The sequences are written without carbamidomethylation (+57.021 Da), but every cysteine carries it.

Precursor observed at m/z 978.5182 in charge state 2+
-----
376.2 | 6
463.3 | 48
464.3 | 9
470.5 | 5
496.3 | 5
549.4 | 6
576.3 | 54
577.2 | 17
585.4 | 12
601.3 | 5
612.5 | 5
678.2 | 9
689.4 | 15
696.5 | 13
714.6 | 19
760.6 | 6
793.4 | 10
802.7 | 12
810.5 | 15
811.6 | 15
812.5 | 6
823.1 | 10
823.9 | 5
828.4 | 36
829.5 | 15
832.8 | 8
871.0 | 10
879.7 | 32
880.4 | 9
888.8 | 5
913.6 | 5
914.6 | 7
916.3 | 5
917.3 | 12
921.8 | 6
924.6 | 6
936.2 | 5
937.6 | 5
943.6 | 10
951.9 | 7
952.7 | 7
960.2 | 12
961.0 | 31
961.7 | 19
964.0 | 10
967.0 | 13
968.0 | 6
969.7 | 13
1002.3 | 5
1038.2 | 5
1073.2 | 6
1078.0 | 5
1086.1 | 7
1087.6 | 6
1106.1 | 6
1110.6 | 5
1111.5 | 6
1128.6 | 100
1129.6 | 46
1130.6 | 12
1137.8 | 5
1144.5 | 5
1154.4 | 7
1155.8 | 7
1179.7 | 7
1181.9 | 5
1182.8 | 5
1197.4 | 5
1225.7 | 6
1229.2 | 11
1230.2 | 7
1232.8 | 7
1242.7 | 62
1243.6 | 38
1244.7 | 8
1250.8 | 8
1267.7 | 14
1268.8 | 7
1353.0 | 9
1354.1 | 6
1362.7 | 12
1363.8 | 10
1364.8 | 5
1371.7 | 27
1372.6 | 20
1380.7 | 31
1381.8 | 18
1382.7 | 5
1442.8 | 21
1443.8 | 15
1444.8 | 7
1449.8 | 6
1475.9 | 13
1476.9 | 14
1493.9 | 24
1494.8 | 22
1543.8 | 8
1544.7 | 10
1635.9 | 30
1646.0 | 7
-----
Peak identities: 376.2 y3, 463.3 y4, 576.3 y5, 689.4 y6, 802.7 y7, 1128.6 y10, 1242.7 y11, 1371.7 y12, 1442.8 y13, 1543.8 y14, 823.1 y15^2, 879.7 y16^2, 585.4 b6, 828.4 b8, 1267.7 b12, 1380.7 b13, 1493.9 b14, 1110.6 y10-H2O, 1111.5 y10-NH3, 1225.7 y11-NH3, 496.3 b5-H2O, 696.5 b7-H2O, 810.5 b8-H2O, 1362.7 b13-H2O, 1475.9 b14-H2O, 1476.9 b14-NH3, 969.7 precursor-H2O^2, 464.3 y4 13C, 577.2 y5 13C, 829.5 b8 13C, 1129.6 y10 13C, 1243.6 y11 13C, 1268.8 b12 13C, 1372.6 y12 13C, 1381.8 b13 13C, 1443.8 y13 13C, 1494.8 b14 13C
Interpretation: VVLTTAENPNDLIISDNK (very high)
PTMs: none
Calculated monoisotopic mass: 1955.0211 Da
Intensity explained: 61%
Cleavages seen: 12 of 17
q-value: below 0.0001
Neutral mass: 1955.022 Da
Residues the ladder does not order: P9-D11, D16-K18

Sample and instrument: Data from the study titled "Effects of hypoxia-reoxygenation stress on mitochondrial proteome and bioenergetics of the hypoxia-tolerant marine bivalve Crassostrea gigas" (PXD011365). The origin of the sample is Magallana gigas. Digestion of the proteins employed trypsin. Fragmentation by CID. Low-resolution MS/MS; allow 0.5 m/z on fragment masses.